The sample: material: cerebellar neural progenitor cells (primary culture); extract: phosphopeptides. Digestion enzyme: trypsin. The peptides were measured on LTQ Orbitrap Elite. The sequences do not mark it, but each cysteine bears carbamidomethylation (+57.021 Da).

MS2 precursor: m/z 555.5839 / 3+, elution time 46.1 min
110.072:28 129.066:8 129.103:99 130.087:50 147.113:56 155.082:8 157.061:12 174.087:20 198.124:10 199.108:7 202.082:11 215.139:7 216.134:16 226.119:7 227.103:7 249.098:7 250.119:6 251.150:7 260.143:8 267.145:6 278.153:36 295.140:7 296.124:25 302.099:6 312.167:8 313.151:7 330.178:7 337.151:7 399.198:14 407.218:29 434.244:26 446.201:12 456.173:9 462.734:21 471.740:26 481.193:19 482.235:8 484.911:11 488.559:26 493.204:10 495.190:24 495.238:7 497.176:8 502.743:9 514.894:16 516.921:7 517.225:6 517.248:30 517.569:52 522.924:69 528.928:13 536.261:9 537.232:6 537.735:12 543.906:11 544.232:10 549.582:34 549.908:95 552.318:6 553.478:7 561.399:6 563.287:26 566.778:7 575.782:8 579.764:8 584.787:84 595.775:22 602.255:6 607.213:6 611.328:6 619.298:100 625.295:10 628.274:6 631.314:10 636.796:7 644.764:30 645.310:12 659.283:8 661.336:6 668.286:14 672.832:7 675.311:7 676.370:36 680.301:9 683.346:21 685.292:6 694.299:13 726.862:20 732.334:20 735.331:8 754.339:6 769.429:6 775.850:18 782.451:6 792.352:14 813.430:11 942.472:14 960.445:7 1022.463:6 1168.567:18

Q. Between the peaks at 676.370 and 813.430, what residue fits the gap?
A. Gap of 137.060 observed, consistent with residue mass 137.059 for histidine (H).

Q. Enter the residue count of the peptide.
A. Residue count: 14.

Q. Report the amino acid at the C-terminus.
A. K, lysine.

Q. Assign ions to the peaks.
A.
y11-H3PO4^2	619.298
y1-H2O	129.103
precursor-NH3^3	549.908
y10^2	584.787
precursor-H3PO4^3	522.924
y1	147.113
y13^3	517.569
y1-NH3	130.087
y2	278.153
y6	676.370
precursor-H2O^3	549.582
b11^2	644.764
y7^2	407.218
immonium H	110.072
y8^2	471.740
y5	563.287
y12^3	488.559
y4	434.244
b8^2	495.190
b11-H3PO4^2	595.775
y12-H3PO4^2	683.346
y8-H2O^2	462.734
y12^2	732.334
a2	174.087
y13-H3PO4^2	726.862
y13^2	775.850
y10	1168.567
SK internal	216.134
y8	942.472
b4-H3PO4	399.198
y11^2	668.286
b12^2	694.299
b8-H3PO4^2	446.201
b12-H3PO4^2	645.310
y7	813.430
b2	202.082
SK-H2O internal	198.124
b6-H3PO4	625.295
PEEH internal	493.204
y9^2	536.261
b9-H3PO4^2	502.743
y2-H2O	260.143
PEEHLE internal	735.331
y10-H2O^2	575.782
b4	497.176
b3-H2O	312.167
y11-H2O^2	659.283
b3-NH3	313.151
b3	330.178
PE internal	227.103
PE-CO internal	199.108
HL internal	251.150
b7-H3PO4	754.339
b12-H2O^2	685.292

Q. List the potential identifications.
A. NSKS[+79.9663]PEEHLEGVMK (0.99)